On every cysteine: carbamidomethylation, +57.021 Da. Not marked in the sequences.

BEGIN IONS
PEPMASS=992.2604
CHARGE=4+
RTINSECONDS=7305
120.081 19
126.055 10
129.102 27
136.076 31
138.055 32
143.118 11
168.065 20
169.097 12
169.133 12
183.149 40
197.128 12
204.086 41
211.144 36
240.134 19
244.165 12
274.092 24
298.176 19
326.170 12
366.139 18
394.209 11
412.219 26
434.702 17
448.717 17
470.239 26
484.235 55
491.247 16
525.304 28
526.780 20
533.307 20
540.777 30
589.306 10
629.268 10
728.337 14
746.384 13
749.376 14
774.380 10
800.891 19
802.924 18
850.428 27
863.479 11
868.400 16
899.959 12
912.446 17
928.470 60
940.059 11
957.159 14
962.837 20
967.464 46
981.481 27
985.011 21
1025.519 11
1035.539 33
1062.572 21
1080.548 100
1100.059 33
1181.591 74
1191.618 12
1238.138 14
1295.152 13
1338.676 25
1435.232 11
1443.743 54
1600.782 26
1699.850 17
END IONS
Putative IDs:
#1 VPGEKGCPAALPLSNLYETLGVVGSTTTQLYTDRTEK, probability 0.99
Theoretical neutral mass: 3965.0092 Da
Error: +0.8 ppm
Explained intensity: 73%
Backbone bonds with an ion: 21 of 36
Taxon: Homo sapiens
Neutral mass: 3965.012 Da
Matched peaks: b11 (1080.548); y21++ (1181.591); y17++ (928.470); b10++ (484.235); y26++ (1443.743); b10 (967.464); LP-CO internal (183.149); LP internal (211.144); y19++ (1035.539); y20++ (1100.059); imm. Y (136.076); b11++ (540.777); PLSNL internal (525.304); y15++ (850.428); y1-H2O (129.102); PGEK internal (412.219); y14 (1600.782); y24++ (1338.676); y18++ (985.011); y4 (533.307); y26+++ (962.837); PLS internal (298.176); PAA internal (240.134); y14++ (800.891); b16++ (802.924); y7 (912.446); b9++ (448.717); y15 (1699.850); y22++ (1238.138); y6 (749.376); b7 (728.337); b15++ (746.384); y23++ (1295.152); PA internal (169.097); b2 (197.128); a2 (169.133); y16++ (899.959); y8 (1025.519); y26-NH3++ (1435.232); PGEKGC internal (629.268); b12++ (589.306)

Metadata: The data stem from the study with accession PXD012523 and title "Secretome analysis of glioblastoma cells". Source species: Homo sapiens. Proteolysis was carried out with trypsin. MS instrument: Q Exactive | fragmentation: HCD.